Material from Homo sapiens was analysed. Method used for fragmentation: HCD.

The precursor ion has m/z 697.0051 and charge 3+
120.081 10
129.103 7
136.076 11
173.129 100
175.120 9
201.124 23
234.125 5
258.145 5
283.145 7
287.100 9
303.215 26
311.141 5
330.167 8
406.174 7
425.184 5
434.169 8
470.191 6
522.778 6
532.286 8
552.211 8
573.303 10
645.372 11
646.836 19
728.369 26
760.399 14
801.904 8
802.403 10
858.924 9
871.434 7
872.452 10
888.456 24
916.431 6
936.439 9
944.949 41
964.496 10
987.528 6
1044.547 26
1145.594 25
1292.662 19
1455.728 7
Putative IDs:
  SLGDNFYFTGVQDINDKR: 99%
Molecular formula: C92H137N25O31; Cleavages seen: 15 of 17; From protein: Tartrate-resistant acid phosphatase type 5 (ACP5, P13686); Location: 68-85; Precursor neutral mass: 2087.993 Da; Order not shown by the fragments: S1-L2, N15-D16
Assignments:
120.081 10 Imm-F
129.103 7 ?
136.076 11 Imm-Y
173.129 100 a2
175.120 9 y1
201.124 23 b2
234.125 5 ?
258.145 5 b3
283.145 7 int. FY-CO
287.100 9 int. GDN
303.215 26 y2
311.141 5 int. FY
330.167 8 ?
406.174 7 ?
425.184 5 int. NFY
434.169 8 int. GDNF
470.191 6 b5-NH3
522.778 6 y9++
532.286 8 y4
552.211 8 ?
573.303 10 y10++
645.372 11 y5
646.836 19 y11++
728.369 26 y12++
760.399 14 y6
801.904 8 y13++
802.403 10 y13++ M+1
858.924 9 y14++
871.434 7 y7-NH3
872.452 10 ?
888.456 24 y7
916.431 6 y15++
936.439 9 y16-NH3++
944.949 41 y16++
964.496 10 ?
987.528 6 y8
1044.547 26 y9
1145.594 25 y10
1292.662 19 y11
1455.728 7 y12